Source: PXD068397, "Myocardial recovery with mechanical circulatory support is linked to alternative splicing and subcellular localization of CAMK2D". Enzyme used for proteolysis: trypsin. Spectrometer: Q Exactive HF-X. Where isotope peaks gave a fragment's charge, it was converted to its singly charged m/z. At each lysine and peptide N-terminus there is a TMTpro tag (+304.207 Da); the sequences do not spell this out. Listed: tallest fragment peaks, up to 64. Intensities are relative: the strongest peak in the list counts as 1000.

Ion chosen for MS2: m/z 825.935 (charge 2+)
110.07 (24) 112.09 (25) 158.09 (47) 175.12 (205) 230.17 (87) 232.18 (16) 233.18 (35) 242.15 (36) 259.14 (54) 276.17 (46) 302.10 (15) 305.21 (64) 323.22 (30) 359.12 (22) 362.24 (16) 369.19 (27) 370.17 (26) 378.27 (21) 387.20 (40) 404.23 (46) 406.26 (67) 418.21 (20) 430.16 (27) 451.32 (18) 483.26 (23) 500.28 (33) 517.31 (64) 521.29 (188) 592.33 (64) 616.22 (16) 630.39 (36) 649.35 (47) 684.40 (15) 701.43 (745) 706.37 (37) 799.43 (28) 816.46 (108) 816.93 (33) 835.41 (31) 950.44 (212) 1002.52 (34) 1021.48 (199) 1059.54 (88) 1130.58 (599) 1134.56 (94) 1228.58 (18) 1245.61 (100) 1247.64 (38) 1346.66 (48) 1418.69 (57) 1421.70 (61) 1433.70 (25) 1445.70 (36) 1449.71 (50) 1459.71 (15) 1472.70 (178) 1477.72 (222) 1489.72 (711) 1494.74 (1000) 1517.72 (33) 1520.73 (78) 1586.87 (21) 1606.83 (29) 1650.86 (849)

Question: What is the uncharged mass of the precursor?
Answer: 1649.855 Da, i.e. (m/z − 1.00728) × 2.

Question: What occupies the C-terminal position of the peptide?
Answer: R, that is, arginine.

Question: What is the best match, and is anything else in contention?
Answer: TDAGGEDAILQTR
Estimated probability: 99%
Lower-ranked matches: none

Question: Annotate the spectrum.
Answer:
  112.09 imm R-NH3
  158.09 y1-NH3
  175.12 y1
  242.15 internal LQ
  259.14 y2-NH3
  276.17 y2
  302.10 internal GED
  305.21 cleaved tag
  359.12 internal GGED
  378.27 a1
  387.20 y3-NH3
  404.23 y3
  406.26 b1
  500.28 y4-NH3
  517.31 y4
  521.29 b2
  592.33 b3
  630.39 y5
  649.35 b4
  684.40 y6-NH3
  701.43 y6
  706.37 b5
  799.43 y7-NH3
  816.46 y7
  816.93 precursor-H2O^2
  835.41 b6
  950.44 b7
  1002.52 y9
  1021.48 b8
  1059.54 y10
  1130.58 y11
  1134.56 b9
  1228.58 y12-NH3
  1245.61 y12
  1247.64 b10
  1650.86 precursor